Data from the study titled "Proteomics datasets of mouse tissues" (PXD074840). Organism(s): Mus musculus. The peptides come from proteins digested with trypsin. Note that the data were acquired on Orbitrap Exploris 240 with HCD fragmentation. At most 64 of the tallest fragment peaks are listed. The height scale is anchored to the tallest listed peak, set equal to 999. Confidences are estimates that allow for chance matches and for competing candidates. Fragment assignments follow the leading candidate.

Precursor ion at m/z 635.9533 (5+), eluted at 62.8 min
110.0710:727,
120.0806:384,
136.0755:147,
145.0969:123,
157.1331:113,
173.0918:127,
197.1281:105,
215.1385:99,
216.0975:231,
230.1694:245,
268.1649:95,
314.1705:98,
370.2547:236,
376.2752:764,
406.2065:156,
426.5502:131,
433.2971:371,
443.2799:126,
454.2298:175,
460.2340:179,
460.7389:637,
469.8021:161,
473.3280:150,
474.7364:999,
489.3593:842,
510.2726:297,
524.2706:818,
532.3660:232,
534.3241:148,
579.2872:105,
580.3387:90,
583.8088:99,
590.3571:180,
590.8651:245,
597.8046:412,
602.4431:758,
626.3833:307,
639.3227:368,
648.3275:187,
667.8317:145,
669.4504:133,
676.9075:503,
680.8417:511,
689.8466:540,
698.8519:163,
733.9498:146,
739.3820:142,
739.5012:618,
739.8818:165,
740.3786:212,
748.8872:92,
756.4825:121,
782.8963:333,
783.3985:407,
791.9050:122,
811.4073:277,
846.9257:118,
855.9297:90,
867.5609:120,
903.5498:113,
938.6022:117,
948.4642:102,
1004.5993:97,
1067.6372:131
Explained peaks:
  110.0710 Imm-H
  120.0806 Imm-F
  145.0969 internal TA-CO
  173.0918 internal TA
  197.1281 internal IT-H2O
  215.1385 internal IT
  216.0975 internal SQ
  230.1694 cleaved tag
  314.1705 internal AIE
  370.2547 y4^2+
  376.2752 y1
  406.2065 b6^2+
  443.2799 b3
  469.8021 y6^2+
  474.7364 b7^2+
  489.3593 y2
  524.2706 b8^2+
  534.3241 y7^2+
  580.3387 b4
  590.8651 y8^2+
  597.8046 b9^2+
  602.4431 y3
  626.3833 y9^2+
  639.3227 b10-H2O^2+
  648.3275 b10^2+
  676.9075 y10^2+
  689.8466 b11-H2O^2+
  698.8519 b11^2+
  739.3820 b12-H2O^2+
  739.5012 y4
  739.8818 b12-H2O^2+ isotope
  740.3786 b12-H2O^2+ 2nd isotope
  782.8963 b13-H2O^2+
  783.3985 b13-H2O^2+ isotope
  791.9050 b13^2+
  811.4073 b6
  846.9257 b14-H2O^2+
  855.9297 b14^2+
  867.5609 y5
  938.6022 y6
  948.4642 b7
  1067.6372 y7
Leading candidate: (+229.16)-AAAHC(+57.02)AHVFTTVSQITAIEAQHLLK(+229.16) (prob. 0.99)
PTMs: a TMT 6/10/11-plex tag on the N-terminus, carbamidomethylation on C5 and a TMT 6/10/11-plex tag on K25; Elemental formula: C136[13C]8H233N37[15N]2O39S; Precursor error: -2.4 ppm; Backbone bonds with an ion: 20 of 24; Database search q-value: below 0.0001; Source protein: Glycogen [starch] synthase, muscle (Gys1, Q9Z1E4); Residues: 247-271; Protein's organism: Mus musculus; Order not shown by the fragments: A1-A3, C5-A6, V12-S13